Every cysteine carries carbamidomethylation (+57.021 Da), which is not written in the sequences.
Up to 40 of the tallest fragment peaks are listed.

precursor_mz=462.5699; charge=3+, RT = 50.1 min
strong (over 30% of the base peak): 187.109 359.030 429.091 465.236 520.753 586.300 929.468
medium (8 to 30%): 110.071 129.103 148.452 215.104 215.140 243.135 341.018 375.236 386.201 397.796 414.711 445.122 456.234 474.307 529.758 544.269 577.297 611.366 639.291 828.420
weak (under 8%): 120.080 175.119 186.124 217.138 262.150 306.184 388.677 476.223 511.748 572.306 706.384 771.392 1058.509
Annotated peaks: H immonium 110.071, y1 175.119, a2 187.109, b2 215.104, internal-LE-28 215.140, internal-LE 243.135, y2 262.150, y5^2+ 306.184, y3 375.236, y6^2+ 386.201, y7^2+ 414.711, y8-18^2+ 456.234, y8^2+ 465.236, y4 474.307, y9-18^2+ 520.753, y9^2+ 529.758, y10-18^2+ 577.297, y10^2+ 586.300, y5 611.366, y6 771.392, y7 828.420, y8 929.468, y9 1058.509
ID: DVLETGCHVLSR
Confidence: 0.99
PTMs: only the fixed ones
Molecular formula: C57H96N18O20S
Calculated monoisotopic mass: 1384.6769 Da
Error: +7.9 ppm
Intensity explained: 70%
Bonds covered: 10 of 11
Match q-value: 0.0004
Neutral mass: 1384.688 Da
Specificity: one end was not made by the enzyme
Stretches of unproven order: D1-V2

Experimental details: The protein sample was treated with trypsin for digestion. Which instrument and fragmentation? Orbitrap Fusion Lumos and HCD.